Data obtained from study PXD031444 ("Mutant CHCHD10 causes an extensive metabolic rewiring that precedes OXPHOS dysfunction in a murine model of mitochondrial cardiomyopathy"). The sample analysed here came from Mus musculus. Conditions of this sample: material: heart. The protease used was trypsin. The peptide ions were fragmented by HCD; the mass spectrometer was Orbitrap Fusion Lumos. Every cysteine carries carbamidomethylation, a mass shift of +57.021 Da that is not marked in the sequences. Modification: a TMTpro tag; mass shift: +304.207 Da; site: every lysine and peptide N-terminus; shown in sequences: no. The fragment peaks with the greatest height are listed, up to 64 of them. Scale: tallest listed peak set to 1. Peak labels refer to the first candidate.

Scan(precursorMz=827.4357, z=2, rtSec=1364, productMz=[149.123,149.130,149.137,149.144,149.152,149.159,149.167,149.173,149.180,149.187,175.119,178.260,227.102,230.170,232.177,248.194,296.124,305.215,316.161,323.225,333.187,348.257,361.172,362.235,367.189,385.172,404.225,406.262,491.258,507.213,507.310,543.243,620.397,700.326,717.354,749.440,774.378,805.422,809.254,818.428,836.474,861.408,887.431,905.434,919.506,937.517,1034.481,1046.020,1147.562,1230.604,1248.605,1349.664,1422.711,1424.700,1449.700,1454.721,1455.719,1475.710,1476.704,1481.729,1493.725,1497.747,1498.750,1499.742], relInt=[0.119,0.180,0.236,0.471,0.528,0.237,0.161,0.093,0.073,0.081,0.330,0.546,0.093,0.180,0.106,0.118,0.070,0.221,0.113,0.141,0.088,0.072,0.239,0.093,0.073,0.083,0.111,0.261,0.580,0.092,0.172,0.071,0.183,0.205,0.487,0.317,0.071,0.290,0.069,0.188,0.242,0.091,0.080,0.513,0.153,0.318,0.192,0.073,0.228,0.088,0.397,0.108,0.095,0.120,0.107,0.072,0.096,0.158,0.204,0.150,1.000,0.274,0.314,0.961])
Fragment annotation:
y(1): 175.119
cleaved tag: 305.215
y(3)-NH3: 316.161
y(3): 333.187
internal-PESA: 385.172
y(4): 404.225
b(1): 406.262
y(5): 491.258
b(2): 507.310
internal-PESASA: 543.243
b(3): 620.397
y(7)-NH3: 700.326
y(7): 717.354
b(4): 749.440
prec-H2O^2: 818.428
b(5): 836.474
y(9)-H2O: 887.431
y(9): 905.434
b(6)-H2O: 919.506
b(6): 937.517
y(10): 1034.481
y(11): 1147.562
y(12)-H2O: 1230.604
y(12): 1248.605
Proposed peptide: TTLESTPESASAR [confident, 99%]
Modifications: only the fixed ones | Monoisotopic mass: 1652.8542 Da | Mass error: +1.6 ppm | Share of listed intensity explained: 40% | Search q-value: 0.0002 | Protein's organism: Mus musculus | Neutral mass: 1652.857 Da | Residues whose order the peaks leave open: P7-E8, S11-A12